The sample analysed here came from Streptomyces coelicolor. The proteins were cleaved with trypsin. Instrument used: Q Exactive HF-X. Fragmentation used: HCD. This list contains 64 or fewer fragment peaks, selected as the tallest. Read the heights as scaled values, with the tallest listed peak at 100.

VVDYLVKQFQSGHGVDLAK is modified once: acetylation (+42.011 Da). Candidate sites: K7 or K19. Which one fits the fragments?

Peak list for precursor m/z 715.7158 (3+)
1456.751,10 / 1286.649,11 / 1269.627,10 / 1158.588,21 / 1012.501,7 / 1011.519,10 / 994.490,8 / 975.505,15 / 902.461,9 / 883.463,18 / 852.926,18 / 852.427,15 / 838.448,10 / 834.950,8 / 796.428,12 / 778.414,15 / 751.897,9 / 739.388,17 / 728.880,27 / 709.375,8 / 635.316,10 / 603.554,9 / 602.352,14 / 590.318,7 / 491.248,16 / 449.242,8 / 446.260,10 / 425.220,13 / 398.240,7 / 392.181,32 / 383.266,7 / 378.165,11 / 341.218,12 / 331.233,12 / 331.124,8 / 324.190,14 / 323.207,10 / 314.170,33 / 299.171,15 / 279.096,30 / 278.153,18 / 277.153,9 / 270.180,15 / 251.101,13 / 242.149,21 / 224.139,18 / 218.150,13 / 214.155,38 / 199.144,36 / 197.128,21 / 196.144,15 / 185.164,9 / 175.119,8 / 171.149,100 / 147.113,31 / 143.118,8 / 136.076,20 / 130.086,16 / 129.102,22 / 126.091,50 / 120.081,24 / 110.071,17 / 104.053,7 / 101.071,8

Modification site K7, peptide VVDYLVK[+42.0106]QFQSGHGVDLAK. Placement on K7 fits y1 at 147.113, y9 at 883.463 and y11 at 1158.588; placement on K19 does not.

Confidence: confident, 99%
Labelled peaks: imm. Q at 101.071; imm. H at 110.071; imm. F at 120.081; imm. K(ac)-17 at 126.091; y1-18 at 129.102; y1-17 at 130.086; imm. Y at 136.076; imm. K(ac) at 143.118; y1 at 147.113; a2 at 171.149; b2 at 199.144; y2 at 218.150; int. DY-28 at 251.101; int. VK[+42.0106] at 270.180; int. YL at 277.153; int. DY at 279.096; int. K[+42.0106]Q at 299.171; b3 at 314.170; y3 at 331.233; int. VDY at 378.165; int. LVK[+42.0106] at 383.266; int. DYL at 392.181; int. VK[+42.0106]Q at 398.240; y4 at 446.260; int. VDYL at 491.248; b5 at 590.318; y6 at 602.352; y12-17^2 at 635.316; y13^2 at 728.880; y14^2 at 778.414; y8 at 796.428; y15^2 at 834.950; y9 at 883.463; y10-17 at 994.490; y10 at 1011.519; y11 at 1158.588; y12-17 at 1269.627; y12 at 1286.649; y13 at 1456.751